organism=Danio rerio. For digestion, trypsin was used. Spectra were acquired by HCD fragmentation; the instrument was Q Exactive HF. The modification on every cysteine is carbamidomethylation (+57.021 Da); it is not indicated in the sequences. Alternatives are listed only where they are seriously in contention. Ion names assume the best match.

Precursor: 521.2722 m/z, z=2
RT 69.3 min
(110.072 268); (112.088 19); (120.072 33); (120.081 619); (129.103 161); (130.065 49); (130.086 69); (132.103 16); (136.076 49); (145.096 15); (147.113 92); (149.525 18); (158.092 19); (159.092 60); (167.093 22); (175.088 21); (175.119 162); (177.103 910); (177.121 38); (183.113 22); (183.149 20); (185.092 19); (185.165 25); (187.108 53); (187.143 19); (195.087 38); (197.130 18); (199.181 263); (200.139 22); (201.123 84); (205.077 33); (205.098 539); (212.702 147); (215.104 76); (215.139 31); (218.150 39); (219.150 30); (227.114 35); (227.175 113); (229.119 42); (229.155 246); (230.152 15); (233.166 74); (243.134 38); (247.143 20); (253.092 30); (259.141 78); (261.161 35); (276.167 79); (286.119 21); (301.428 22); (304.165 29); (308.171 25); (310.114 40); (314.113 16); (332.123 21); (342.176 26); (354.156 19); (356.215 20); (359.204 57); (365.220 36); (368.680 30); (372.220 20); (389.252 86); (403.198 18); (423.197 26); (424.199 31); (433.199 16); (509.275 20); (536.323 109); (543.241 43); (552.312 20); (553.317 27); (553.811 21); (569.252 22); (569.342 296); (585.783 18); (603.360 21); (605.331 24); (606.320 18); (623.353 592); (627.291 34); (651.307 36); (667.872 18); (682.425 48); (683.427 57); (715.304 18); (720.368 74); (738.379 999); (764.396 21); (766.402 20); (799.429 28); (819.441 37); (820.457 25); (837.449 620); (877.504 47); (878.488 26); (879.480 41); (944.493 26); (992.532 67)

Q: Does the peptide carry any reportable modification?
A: None to report.

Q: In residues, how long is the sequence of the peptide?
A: It has 9 residues.

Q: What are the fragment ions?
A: 175.119 -> y1 +R, 276.167 -> y2 +T, 389.252 -> y3 +L, 536.323 -> y4 +F, 623.353 -> y5 +S, 738.379 -> y6 +D, 837.449 -> y7 +V, 205.098 -> b2 +GF, 304.165 -> b3 +V, 158.092 -> y1-NH3, 259.141 -> y2-NH3, 606.320 -> y5-NH3, 720.368 -> y6-H2O, 819.441 -> y7-H2O, 177.103 -> a2, 187.108 -> internal VD-CO, 187.143 -> internal LT-CO, 197.130 -> internal LT-H2O, 215.104 -> internal VD, 215.139 -> internal LT, 219.150 -> internal FV-CO, 233.166 -> internal FL-CO, 247.143 -> internal FV, 261.161 -> internal FL, 112.088 -> immonium R-NH3, 120.081 -> immonium F

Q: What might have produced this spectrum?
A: GFVDSFLTR, probability 99%